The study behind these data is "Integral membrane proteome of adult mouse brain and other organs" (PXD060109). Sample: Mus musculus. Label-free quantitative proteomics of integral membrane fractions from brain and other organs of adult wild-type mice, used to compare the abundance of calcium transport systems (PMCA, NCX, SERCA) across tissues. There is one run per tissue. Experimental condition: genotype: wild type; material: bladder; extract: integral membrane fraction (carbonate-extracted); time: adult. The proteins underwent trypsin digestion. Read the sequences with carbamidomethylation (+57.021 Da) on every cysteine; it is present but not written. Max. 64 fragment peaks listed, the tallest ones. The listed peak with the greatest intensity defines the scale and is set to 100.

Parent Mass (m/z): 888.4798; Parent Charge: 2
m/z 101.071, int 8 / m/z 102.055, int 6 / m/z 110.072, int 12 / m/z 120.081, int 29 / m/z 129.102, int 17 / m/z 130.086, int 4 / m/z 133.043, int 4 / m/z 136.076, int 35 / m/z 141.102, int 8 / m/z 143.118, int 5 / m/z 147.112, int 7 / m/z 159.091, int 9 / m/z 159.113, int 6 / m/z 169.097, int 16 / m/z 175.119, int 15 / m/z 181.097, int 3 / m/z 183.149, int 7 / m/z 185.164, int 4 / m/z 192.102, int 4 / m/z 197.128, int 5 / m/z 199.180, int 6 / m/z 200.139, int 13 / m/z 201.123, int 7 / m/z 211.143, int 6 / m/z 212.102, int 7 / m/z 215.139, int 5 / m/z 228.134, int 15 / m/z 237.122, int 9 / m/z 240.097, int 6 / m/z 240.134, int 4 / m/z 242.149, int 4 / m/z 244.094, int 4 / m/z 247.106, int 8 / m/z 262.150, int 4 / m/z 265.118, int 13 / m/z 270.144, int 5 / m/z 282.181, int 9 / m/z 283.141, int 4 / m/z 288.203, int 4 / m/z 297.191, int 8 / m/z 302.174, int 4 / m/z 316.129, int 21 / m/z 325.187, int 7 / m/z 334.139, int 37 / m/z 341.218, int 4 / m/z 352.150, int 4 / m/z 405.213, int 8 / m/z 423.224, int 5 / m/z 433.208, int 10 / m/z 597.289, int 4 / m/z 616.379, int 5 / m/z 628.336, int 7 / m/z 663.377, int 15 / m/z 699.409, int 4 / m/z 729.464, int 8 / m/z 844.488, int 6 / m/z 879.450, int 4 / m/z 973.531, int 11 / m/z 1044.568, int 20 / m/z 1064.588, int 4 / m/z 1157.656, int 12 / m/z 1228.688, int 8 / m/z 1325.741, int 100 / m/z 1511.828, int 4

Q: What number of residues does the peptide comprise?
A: 16 residues long.

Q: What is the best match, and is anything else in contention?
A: YTSVPALAEDILQLSR
Conf.: high

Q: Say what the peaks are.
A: 175.119 [y1] | 262.150 [y2] | 616.379 [y5] | 729.464 [y6] | 844.488 [y7] | 973.531 [y8] | 1044.568 [y9] | 1157.656 [y10] | 1228.688 [y11] | 1325.741 [y12] | 663.377 [y12 2+] | 1511.828 [y14] | 265.118 [b2] | 352.150 [b3] | 247.106 [b2-H2O] | 334.139 [b3-H2O] | 433.208 [b4-H2O] | 237.122 [a2] | 141.102 [int. PA-CO] | 169.097 [int. PA] | 197.128 [int. VP] | 201.123 [int. LS] | 242.149 [int. LQ] | 282.181 [int. PAL] | 597.289 [int. PALAED] | 101.071 [imm. Q] | 102.055 [imm. E] | 136.076 [imm. Y]

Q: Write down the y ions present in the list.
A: y1, y2, y5, y6, y7, y8, y9, y10, y11, y12 and y14.